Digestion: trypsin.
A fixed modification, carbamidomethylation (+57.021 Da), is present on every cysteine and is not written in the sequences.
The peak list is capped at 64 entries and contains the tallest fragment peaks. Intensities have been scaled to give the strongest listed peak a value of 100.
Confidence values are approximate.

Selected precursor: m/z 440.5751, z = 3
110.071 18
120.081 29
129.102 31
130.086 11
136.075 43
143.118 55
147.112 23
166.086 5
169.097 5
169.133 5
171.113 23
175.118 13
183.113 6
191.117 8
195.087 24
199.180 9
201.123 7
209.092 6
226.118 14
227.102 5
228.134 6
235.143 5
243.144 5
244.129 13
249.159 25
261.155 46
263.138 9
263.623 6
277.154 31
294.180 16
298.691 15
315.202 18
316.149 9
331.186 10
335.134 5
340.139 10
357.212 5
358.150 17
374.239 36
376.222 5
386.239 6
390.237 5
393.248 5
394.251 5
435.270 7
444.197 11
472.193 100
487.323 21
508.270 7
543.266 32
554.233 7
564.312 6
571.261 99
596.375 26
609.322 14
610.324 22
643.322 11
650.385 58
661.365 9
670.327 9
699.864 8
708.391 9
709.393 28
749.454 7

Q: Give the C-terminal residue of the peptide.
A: Lysine (K)

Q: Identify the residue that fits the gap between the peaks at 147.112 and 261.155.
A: The residue mass of asparagine (N) is 114.043, which matches the gap of 114.043.

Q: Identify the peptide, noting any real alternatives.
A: {"HGYNVVYLLNK": "near certain, 99%"}

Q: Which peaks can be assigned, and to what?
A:
472.193	b4
571.261	b5
650.385	y5
261.155	y2
136.075	imm(Y)
374.239	y3
543.266	a5
129.102	y1-H2O
277.154	internal YL
249.159	internal YL-CO
195.087	b2
147.112	y1
487.323	y4
110.071	imm(H)
358.150	b3
244.129	y2-NH3
444.197	a4
130.086	y1-NH3
340.139	b3-H2O
670.327	b6
263.138	internal VY
554.233	b5-NH3
749.454	y6
228.134	internal LN
390.237	internal YLL
235.143	internal VY-CO
376.222	internal VYL
335.134	internal GYN
243.144	y2-H2O
357.212	y3-NH3

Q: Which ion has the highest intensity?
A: m/z 472.193 is assigned as b4, that is, the first 4 residues (HGYN), charge 1+.